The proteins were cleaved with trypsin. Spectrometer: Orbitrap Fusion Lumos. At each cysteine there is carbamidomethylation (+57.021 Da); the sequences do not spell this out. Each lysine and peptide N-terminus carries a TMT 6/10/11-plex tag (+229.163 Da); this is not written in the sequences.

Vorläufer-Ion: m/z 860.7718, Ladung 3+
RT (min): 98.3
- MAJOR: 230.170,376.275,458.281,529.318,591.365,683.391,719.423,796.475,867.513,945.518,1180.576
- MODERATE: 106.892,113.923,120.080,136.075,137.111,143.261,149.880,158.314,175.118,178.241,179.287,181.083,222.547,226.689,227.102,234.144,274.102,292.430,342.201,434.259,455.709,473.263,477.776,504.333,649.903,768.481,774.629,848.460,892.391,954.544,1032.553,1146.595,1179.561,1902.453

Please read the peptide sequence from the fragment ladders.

The precursor m/z of 860.7718 at charge 3+ translates to a neutral mass of 2579.294 Da.

y fragments, read from the C-terminus, starting with one water and one proton (19.018):
y1 376.275: +357.257 = K(+229.16)
y2 504.333: +128.058 = Q
y3 591.365: +87.032 = S
y4 719.423: +128.058 = Q
y5 848.460: +129.037 = E
y6 945.518: +97.058 = P
y7 1032.553: +87.035 = S
y8 1146.595: +114.042 = N
How far from the last y ion to MH+? 1433.71 = an unread stretch

b fragments, read from the N-terminus, starting with one proton (1.007):
b2 458.281: +457.274 = maybe D + L/I, or E + V, or M + P, after taking off the terminal +229.16; order not shown
b3 529.318: +71.037 = A
b5 683.391: +154.073 = maybe G + P; order not shown
b6 796.475: +113.084 = L/I
b7 867.513: +71.038 = A
b8 954.544: +87.031 = S

Joining the ladders at b 954.544 and y 1146.595: 480.17 = an unread stretch

From these steps alone: {457.274}A{154.073}LAS{480.17}NSPEQSQK. Each L may be isoleucine.

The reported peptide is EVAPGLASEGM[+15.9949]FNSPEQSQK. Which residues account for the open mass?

457.274 Da is [+229.1629]-EV, whose residues add up to 457.274.
154.073 Da is PG, whose residues add up to 154.074.
480.17 Da is EGM[+15.9949]F, whose residues add up to 480.168.
Peptide mass: 2579.294 Da (calculated).

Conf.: secure
Fragment matches: F immonium at 120.080, internal PE at 227.102, cleaved tag at 230.170, internal SEG at 274.102, y1+ at 376.275, b2+ at 458.281, y6++ at 473.263, y2+ at 504.333, b3+ at 529.318, y3+ at 591.365, b5+ at 683.391, y4+ at 719.423, a6+ at 768.481, b6+ at 796.475, y5+ at 848.460, b7+ at 867.513, y6+ at 945.518, b8+ at 954.544, y7+ at 1032.553, y8+ at 1146.595